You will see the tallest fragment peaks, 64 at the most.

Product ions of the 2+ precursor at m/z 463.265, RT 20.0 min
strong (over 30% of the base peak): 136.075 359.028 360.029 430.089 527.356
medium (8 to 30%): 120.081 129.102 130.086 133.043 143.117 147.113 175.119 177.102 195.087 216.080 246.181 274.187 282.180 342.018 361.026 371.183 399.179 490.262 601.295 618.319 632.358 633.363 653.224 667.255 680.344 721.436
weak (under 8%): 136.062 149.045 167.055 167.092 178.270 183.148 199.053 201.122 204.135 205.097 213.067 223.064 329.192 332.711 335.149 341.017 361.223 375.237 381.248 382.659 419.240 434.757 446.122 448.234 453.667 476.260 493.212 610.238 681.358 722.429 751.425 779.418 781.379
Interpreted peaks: 147.113 y1 | 246.181 y2 | 527.356 y5 | 332.711 y6²⁺ | 721.436 y7 | 361.223 y7²⁺ | 434.757 y8²⁺ | 205.097 b2 | 399.179 b4 | 680.344 b7 | 779.418 b8 | 129.102 y1-H2O | 130.086 y1-NH3 | 177.102 a2 | 371.183 a4 | 751.425 a8 | 282.180 int PAL | 381.248 int PALV | 419.240 int HPAL | 120.081 imm. F
Candidate sequences:
- GFGHPALVK 99%
Modifications: none
Formula: C44H68N12O10
Monoisotopic mass: 924.5181 Da
Matched intensity: 32%
Cleavages seen: 6 of 8
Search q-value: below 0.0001
Protein match: Kynurenine--oxoglutarate transaminase 3 (Kyat3, Q71RI9)
Protein positions: 101-109
Neutral mass: 924.515 Da
Order not shown by the fragments: P5-L7

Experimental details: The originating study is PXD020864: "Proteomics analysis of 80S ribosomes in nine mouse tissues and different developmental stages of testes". Origin (species): Mus musculus. Sample details: material: liver; time: adult; extract: 80S ribosome (monosome) proteins. The proteins had been digested by trypsin. Fragmentation was carried out by HCD, with Orbitrap Fusion Lumos as the instrument.